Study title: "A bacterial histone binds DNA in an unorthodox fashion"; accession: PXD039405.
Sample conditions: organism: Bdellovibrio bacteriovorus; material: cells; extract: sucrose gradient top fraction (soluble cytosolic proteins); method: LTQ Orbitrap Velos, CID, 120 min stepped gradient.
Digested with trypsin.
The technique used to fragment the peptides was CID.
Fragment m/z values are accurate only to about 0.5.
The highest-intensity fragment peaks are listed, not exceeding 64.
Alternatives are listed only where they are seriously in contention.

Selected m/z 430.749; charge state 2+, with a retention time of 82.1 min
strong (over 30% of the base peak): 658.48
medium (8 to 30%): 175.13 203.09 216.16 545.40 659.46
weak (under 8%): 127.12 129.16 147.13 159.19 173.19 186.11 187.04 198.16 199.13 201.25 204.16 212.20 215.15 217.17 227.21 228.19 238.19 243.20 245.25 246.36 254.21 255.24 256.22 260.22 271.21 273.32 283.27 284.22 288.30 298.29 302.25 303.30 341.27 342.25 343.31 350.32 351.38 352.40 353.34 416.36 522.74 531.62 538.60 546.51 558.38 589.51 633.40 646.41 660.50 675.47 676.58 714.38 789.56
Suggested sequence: AMIELGVK (very high)
Modifications: none | Chemical formula: C38H69N9O11S | Calculated mass: 859.4837 Da
Assigned peaks: a2 = 175.13, b2-NH3 = 186.11, b2 = 203.09, y3 = 303.30, y5 = 545.40, y5 isotope = 546.51, y6 = 658.48, y6 isotope = 659.46, b7 = 714.38